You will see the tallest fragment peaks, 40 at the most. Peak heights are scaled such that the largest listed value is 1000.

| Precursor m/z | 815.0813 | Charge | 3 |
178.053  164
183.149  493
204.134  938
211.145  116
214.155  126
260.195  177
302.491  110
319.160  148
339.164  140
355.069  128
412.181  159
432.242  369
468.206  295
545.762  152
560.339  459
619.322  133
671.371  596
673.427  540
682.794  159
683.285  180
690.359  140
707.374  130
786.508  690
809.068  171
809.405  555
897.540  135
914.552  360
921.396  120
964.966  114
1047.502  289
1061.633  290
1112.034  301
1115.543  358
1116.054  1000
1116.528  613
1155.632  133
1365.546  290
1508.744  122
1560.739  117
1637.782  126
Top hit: QLKEHAVEGDC[Carbamidomethyl]DFQLLKLDGK (secure)
Chemical formula: C106H171N29O35S
Monoisotopic mass: 2442.2213 Da
Precursor error: +0.3 ppm
Bonds covered: 9 of 20
Species: Homo sapiens
Residues whose order the peaks leave open: Q1-V7, G9-D12, F13-Q14, G20-K21
Assigned peaks:
178.053  164 = n/a
183.149  493 = n/a
204.134  938 = y_2
211.145  116 = n/a
214.155  126 = a_2
260.195  177 = n/a
302.491  110 = n/a
319.160  148 = y_3
339.164  140 = n/a
355.069  128 = n/a
412.181  159 = n/a
432.242  369 = y_4
468.206  295 = n/a
545.762  152 = b_10-NH3++
560.339  459 = y_5
619.322  133 = b_5-NH3
671.371  596 = n/a
673.427  540 = y_6
682.794  159 = b_12-H2O++
683.285  180 = b_12-NH3++
690.359  140 = b_6-NH3
707.374  130 = n/a
786.508  690 = y_7
809.068  171 = precursor-H2O+++
809.405  555 = precursor-NH3+++
897.540  135 = y_8-NH3
914.552  360 = n/a
921.396  120 = n/a
964.966  114 = n/a
1047.502  289 = n/a
1061.633  290 = y_9
1112.034  301 = b_19-NH3++
1115.543  358 = n/a
1116.054  1000 = n/a
1116.528  613 = n/a
1155.632  133 = n/a
1365.546  290 = n/a
1508.744  122 = y_13
1560.739  117 = n/a
1637.782  126 = y_14

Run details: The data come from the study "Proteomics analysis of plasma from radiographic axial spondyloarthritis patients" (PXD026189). In terms of species, the sample is from Homo sapiens. Conditions of this sample: material: depleted plasma; treatment: adalimumab; clinical group: axial spondyloarthritis, responder. Digested with trypsin. Instrument = Q Exactive HF.